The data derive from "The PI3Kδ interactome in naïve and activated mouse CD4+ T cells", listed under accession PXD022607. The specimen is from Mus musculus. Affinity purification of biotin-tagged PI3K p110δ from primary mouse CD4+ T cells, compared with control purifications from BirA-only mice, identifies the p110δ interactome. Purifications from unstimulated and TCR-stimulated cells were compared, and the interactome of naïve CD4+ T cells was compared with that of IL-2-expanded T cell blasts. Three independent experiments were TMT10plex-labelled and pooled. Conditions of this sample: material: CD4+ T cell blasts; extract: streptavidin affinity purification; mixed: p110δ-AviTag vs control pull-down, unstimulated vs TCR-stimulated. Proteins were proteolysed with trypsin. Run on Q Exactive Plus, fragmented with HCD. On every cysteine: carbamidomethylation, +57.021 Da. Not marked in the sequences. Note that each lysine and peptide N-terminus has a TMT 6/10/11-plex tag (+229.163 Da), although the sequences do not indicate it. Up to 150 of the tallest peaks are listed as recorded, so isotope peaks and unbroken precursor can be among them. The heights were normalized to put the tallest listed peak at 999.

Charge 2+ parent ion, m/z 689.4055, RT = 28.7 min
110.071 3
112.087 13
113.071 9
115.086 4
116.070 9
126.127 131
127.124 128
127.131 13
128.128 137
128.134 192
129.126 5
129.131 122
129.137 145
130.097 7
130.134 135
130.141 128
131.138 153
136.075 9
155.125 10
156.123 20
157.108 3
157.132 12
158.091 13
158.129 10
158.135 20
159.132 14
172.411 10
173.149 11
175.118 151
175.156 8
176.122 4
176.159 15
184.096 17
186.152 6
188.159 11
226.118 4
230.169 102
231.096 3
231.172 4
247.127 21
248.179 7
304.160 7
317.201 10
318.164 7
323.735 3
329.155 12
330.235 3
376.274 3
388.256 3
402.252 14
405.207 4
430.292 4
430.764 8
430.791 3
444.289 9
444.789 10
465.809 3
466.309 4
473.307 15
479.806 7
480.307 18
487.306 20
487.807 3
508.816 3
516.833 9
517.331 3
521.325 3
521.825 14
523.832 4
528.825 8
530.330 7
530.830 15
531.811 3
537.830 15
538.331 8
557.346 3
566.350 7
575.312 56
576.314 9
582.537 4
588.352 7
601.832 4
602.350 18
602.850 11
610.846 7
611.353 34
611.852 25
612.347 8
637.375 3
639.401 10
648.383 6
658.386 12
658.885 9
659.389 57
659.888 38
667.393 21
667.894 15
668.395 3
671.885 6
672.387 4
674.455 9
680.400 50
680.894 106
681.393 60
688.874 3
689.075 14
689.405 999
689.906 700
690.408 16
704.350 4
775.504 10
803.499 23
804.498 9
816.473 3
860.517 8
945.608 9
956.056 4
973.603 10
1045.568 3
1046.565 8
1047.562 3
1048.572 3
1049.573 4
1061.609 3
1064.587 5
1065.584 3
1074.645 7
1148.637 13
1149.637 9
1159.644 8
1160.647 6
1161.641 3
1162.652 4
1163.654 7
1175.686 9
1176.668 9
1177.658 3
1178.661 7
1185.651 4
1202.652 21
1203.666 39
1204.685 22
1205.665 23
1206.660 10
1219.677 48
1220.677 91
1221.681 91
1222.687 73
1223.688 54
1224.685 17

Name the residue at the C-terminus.
It is arginine (R).

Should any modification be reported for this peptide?
No, none to report.

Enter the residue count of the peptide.
8 residues long.

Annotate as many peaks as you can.
- y1, 175.118
- y2, 304.160
- y3, 405.207
- y5, 575.312
- y6, 704.350
- y7, 1061.609
- b1, 317.201
- b2, 674.455
- b3, 803.499
- b4, 860.517
- b4^2+, 430.764
- b5, 973.603
- b5^2+, 487.306
- b6, 1074.645
- b6^2+, 537.830
- b7^2+, 602.350
- y1-H2O, 157.108
- y1-NH3, 158.091
- b6-H2O^2+, 528.825
- a3, 775.504
- a5, 945.608
- prec-H2O^2+, 680.400
- prec-NH3^2+, 680.894
- prec^2+, 689.405
- R-NH3 immonium, 112.087
- tag ion, 230.169
- tag reporter, 126.127
- tag reporter, 127.124
- tag reporter, 127.131
- tag reporter, 128.128
- tag reporter, 128.134
- tag reporter, 129.126
- tag reporter, 129.131
- tag reporter, 129.137
- tag reporter, 130.134
- tag reporter, 130.141
- tag reporter, 131.138
- y1 isotope, 176.122
- tag ion isotope, 231.172
- b5^2+ isotope, 487.807
- b6^2+ isotope, 538.331
- y5 isotope, 576.314
- b7^2+ isotope, 602.850
- prec-NH3^2+ isotope, 681.393
- prec^2+ isotope, 689.906
- prec^2+ 2nd isotope, 690.408
- b3 isotope, 804.498

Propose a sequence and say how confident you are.
SKEGLTER - 99%

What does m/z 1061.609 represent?
The ion at m/z 1061.609 is y7, corresponding to the last 7 residues (KEGLTER), charge 1+.

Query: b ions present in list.
b1, b2, b3, b4, b5, b6 and b7.